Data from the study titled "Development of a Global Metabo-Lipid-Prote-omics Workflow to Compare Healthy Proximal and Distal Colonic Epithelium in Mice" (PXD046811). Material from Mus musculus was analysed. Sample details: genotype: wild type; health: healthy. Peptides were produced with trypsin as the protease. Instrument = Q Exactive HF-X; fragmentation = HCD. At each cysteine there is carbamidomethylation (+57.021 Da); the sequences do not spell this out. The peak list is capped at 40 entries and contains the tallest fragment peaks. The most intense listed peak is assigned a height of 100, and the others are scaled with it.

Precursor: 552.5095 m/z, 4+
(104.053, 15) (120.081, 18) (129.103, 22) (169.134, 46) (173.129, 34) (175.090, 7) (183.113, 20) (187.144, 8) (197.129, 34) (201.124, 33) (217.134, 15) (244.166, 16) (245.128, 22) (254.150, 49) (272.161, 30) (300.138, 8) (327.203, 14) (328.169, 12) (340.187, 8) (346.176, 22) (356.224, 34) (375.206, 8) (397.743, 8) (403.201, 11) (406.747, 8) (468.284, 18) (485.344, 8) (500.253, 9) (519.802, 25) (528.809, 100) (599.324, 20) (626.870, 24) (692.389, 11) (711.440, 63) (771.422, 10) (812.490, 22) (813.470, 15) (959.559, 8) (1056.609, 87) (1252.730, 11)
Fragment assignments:
- y3^2 +AFK, 183.113
- y1-H2O, 129.103
- imm M, 104.053
- imm F, 120.081
Hits: {"TADHQYMEGFKYELEAFK": "60%"}
Precursor neutral mass: 2206.009 Da
Apparently also in the isolation window: LSAMPVPFTPELKPK (3+, m/z 552.31): b2 201.124, y2 244.166, b3 272.161, b4 403.201, y4 485.344, b5 500.253, b6 599.324, y6 711.440, y7 812.490, y8 959.559, y9 1056.609, y11 1252.730